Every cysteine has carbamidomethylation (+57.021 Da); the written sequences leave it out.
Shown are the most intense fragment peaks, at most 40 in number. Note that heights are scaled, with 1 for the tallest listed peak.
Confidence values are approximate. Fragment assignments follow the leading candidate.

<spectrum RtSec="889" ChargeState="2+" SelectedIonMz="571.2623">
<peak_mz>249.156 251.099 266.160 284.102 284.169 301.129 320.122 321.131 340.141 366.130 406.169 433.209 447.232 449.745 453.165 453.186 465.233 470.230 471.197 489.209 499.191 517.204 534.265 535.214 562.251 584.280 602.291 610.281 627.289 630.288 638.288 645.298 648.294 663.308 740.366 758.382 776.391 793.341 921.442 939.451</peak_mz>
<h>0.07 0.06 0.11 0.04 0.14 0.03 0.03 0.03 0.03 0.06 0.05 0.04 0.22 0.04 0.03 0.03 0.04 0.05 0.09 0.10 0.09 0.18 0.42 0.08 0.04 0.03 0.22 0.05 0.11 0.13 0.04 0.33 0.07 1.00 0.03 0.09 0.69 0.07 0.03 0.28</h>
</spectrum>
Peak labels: 284.17 -> y2 | 447.23 -> y3 | 534.27 -> y4 | 663.31 -> y5 | 776.39 -> y6 | 939.45 -> y7 | 470.23 -> y7^2 | 366.13 -> b3 | 266.16 -> y2-18 | 645.30 -> y5-18 | 758.38 -> y6-18 | 921.44 -> y7-18 | 562.25 -> prec-18^2 | 301.13 -> int YH | 517.20 -> int ESYH
Top hit: SDYIESYHK
Confidence: very high, 99%
Modified residues: none
Intensity explained: 70%
Cleavages seen: 6 of 8
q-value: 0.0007

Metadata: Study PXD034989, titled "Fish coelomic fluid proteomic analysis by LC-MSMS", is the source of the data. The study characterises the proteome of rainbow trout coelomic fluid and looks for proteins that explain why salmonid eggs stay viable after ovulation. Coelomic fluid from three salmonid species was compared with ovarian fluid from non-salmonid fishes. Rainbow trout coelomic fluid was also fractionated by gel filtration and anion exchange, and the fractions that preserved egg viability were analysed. Enzymatic digestion was performed using trypsin. Measurements were performed with timsTOF Pro as the instrument.